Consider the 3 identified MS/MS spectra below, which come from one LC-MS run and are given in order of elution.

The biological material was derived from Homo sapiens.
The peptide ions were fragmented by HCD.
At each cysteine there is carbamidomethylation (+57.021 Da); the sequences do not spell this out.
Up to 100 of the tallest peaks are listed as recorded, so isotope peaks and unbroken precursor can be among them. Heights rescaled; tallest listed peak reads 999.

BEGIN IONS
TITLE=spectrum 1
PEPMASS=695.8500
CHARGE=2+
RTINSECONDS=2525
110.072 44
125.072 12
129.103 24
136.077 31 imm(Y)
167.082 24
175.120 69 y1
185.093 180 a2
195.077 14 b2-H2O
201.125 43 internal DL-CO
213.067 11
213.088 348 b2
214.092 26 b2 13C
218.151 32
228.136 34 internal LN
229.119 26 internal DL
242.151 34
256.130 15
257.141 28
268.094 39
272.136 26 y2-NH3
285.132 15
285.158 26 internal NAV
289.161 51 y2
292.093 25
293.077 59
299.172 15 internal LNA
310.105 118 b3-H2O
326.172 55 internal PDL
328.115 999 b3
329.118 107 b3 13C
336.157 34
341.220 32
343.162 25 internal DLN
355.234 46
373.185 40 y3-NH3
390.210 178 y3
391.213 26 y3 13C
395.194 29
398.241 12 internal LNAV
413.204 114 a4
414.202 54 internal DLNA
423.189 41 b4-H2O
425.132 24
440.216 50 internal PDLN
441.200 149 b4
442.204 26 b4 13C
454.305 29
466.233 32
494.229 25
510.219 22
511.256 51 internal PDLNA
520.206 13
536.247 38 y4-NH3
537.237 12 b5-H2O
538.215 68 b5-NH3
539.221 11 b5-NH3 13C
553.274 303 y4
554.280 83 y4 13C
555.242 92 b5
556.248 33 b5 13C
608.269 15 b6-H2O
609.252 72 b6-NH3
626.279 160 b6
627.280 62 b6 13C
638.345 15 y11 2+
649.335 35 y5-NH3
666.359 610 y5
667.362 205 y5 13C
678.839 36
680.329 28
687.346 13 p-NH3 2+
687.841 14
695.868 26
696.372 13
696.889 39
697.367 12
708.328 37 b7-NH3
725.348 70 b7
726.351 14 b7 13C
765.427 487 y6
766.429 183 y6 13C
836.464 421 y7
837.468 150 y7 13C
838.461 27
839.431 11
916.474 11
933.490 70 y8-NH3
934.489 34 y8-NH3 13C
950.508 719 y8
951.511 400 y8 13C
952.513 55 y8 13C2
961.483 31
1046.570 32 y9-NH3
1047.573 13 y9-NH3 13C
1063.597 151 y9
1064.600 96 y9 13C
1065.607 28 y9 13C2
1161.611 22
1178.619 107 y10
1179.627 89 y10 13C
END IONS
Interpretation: DPDLNAVLYTNR, very likely
Modified residues: none; Formula: C60H95N17O21; Calculated mass: 1389.6888 Da; Matched intensity: 90%; Protein: Tetratricopeptide repeat protein 4 (TTC4, O95801)

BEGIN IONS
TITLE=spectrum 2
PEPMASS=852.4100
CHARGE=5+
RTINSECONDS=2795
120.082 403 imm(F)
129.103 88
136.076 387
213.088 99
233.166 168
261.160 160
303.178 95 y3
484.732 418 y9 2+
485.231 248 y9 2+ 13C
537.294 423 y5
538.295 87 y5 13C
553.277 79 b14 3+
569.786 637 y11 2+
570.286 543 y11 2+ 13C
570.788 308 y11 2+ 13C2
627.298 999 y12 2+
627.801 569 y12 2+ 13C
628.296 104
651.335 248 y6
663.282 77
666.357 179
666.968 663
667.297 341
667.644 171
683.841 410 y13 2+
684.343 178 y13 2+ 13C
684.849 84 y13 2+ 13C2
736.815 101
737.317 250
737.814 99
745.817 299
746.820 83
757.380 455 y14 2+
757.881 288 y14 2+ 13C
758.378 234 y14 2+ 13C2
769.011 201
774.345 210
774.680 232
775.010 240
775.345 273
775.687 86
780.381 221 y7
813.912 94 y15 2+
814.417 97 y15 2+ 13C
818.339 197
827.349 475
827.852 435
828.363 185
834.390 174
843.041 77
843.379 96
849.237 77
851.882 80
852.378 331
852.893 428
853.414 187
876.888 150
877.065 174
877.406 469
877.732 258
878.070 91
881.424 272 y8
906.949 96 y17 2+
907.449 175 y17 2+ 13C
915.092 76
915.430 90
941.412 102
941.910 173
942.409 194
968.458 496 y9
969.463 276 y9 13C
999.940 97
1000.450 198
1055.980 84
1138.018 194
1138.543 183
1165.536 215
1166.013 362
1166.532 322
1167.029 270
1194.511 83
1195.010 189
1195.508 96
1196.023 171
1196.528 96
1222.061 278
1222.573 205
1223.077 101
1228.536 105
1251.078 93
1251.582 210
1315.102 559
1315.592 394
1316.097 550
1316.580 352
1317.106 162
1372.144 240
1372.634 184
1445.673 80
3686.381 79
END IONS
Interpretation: (+43.01)-KARNIRLSEAACEDEDSASEGLGELFLDGLSTENPHGAR, very likely
Modified residues: carbamylation on the N-terminus; Formula: C175H281N55O67S; Calculated mass: 4256.9993 Da; Matched intensity: 36%; Protein: Tetratricopeptide repeat protein 4 (TTC4, O95801)

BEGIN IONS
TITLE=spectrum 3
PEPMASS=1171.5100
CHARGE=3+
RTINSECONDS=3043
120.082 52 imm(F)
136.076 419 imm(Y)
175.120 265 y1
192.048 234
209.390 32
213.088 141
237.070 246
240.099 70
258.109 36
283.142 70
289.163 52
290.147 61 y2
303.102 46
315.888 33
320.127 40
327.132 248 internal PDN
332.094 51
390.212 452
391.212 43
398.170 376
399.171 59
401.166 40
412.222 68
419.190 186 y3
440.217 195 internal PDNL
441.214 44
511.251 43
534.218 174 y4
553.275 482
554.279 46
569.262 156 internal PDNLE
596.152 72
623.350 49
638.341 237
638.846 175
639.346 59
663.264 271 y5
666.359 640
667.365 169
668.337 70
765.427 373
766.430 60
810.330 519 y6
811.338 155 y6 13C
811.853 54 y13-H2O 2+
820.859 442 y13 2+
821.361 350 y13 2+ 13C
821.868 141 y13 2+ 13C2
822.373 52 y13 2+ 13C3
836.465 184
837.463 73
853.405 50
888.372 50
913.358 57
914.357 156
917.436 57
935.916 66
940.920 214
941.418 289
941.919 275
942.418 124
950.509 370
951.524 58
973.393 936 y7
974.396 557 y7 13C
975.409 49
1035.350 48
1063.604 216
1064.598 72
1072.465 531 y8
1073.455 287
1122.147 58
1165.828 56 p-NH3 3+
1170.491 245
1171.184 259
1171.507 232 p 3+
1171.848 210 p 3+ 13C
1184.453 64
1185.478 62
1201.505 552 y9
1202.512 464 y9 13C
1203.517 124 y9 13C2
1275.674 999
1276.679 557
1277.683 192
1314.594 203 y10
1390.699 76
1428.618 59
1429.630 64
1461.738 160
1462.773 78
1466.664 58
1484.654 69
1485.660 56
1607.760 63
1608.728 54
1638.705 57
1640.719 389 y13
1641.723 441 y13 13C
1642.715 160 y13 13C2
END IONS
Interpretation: MFGETPSWDLEQKYCPDNLEVYFEDEDR, very likely
Modified residues: only the fixed ones; Formula: C155H218N36O54S2; Calculated mass: 3511.4861 Da; Matched intensity: 45%; Protein: Tetratricopeptide repeat protein 4 (TTC4, O95801)